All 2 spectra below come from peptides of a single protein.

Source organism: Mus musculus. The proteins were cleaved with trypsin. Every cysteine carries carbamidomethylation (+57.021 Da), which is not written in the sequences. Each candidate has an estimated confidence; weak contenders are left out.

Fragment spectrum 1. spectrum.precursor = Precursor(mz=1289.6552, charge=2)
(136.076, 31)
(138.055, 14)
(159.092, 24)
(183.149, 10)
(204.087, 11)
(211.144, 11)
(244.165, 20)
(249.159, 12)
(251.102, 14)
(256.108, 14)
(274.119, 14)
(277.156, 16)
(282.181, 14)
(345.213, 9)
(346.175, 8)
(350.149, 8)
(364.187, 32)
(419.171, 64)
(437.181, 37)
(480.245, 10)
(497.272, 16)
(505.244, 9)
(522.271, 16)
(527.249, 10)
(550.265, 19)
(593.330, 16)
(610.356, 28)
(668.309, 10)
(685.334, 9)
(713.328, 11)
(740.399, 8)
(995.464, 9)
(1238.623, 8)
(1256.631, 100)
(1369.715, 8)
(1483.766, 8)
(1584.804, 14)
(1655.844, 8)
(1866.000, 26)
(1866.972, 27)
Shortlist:
#1 WSYLYPLATNIPNTGFFTFTPK: 99%
Assignments: y11 (1256.63), b3-H2O (419.17), b3 (437.18), int SYL (364.19), Y immonium (136.08), int PLATNI (610.36), W immonium (159.09), y2 (244.17), b4 (550.27), int PLATN (497.27), a4 (522.27), int YL (277.16), y5 (593.33), int PLA (282.18), b2-H2O (256.11), int SY (251.10), b2 (274.12), y14 (1584.80), int YL-CO (249.16), b5 (713.33), int PL (211.14), int SYLY (527.25), int PL-CO (183.15), y3 (345.21), a5 (685.33), int FTP (346.18), y12 (1369.72), y15 (1655.84), y6 (740.40), y13 (1483.77), y11-H2O (1238.62)

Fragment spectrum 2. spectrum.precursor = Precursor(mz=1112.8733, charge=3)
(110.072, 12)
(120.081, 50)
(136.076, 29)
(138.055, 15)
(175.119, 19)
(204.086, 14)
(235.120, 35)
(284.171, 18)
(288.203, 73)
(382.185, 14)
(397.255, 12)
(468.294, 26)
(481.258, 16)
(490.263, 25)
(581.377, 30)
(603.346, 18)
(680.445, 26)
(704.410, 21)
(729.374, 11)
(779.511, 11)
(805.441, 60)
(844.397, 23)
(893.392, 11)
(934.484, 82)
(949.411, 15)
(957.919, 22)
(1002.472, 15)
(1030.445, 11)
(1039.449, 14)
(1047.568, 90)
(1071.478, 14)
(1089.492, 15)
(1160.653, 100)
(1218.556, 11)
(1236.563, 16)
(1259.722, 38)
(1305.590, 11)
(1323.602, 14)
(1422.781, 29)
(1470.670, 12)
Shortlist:
#1 PHFVTFDGTSFSFSGNGEYVLLETTLSDLR: 99%
Assignments: y10 (1160.65), y9 (1047.57), y8 (934.48), y2 (288.20), y7 (805.44), F immonium (120.08), y11 (1259.72), b2 (235.12), Y immonium (136.08), y12 (1422.78), y4 (490.26), b7 (844.40), b18++ (957.92), y1 (175.12), y5 (603.35), b11 (1236.56), b4 (481.26), b18-NH3++ (949.41), b10 (1089.49), b9 (1002.47), b12 (1323.60), b19++ (1039.45), b3 (382.19), H immonium (110.07), b13 (1470.67), b19-H2O++ (1030.45), b12-H2O (1305.59), b6 (729.37), b17++ (893.39), b11-H2O (1218.56)

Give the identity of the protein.
Sushi domain-containing protein 2 (Susd2, Q9DBX3).

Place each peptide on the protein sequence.
WSYLYPLATNIPNTGFFTFTPK (211-232), PHFVTFDGTSFSFSGNGEYVLLETTLSDLR (450-479).

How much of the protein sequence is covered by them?
52/820 residues (6%).